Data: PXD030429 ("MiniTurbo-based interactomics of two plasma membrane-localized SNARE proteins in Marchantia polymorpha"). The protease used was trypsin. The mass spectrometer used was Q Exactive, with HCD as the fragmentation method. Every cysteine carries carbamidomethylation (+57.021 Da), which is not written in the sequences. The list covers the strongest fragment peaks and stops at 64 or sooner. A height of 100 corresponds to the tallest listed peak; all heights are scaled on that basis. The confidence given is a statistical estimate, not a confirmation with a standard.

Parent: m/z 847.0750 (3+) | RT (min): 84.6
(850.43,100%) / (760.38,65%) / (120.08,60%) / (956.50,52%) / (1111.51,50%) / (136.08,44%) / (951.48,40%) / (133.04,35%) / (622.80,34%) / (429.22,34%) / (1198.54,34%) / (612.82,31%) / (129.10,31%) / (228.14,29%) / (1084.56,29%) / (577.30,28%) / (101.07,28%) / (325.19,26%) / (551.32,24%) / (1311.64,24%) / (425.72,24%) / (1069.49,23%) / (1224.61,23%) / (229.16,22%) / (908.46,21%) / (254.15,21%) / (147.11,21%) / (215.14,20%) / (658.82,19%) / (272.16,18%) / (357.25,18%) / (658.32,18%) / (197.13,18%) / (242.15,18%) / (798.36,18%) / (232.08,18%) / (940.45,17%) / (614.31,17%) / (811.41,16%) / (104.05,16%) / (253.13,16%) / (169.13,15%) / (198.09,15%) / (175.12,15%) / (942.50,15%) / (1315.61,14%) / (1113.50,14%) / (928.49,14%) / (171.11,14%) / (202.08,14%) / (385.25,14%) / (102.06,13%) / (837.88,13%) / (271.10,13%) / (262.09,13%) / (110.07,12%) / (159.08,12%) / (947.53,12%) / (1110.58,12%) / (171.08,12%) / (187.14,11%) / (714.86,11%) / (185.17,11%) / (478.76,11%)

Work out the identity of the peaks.
147.11 y1 +K, 551.32 y5, 850.43 y8 +PSD, 425.72 y8^2+, 951.48 y9 +T, 1111.51 y10 +C, 1224.61 y11 +I, 760.38 b6, 429.22 b7^2+ +P, 956.50 b8 +V, 478.76 b8^2+, 1084.56 b9 +Q, 622.80 b10^2+ +C, 658.32 b11^2+ +A, 714.86 b12^2+ +I, 129.10 y1-H2O, 175.12 b3-H2O^2+, 169.13 int. PV-CO, 197.13 int. PV, 228.14 int. VQ, 232.08 int. CA, 262.09 int. CT, 325.19 int. PVQ, 101.07 imm Q, 104.05 imm M, 120.08 imm F, 133.04 imm C(cam), 658.82 b11^2+ isotope

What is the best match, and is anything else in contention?
1. RPLMDFPVQCAICTPSDGSFIK (confidence 99%)

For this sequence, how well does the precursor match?
The calculated value is m/z 847.0763, and the resulting error is -1.5 ppm.

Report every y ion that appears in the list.
y1, y5, y8, y9, y10 and y11.

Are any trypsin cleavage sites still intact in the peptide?
No missed sites.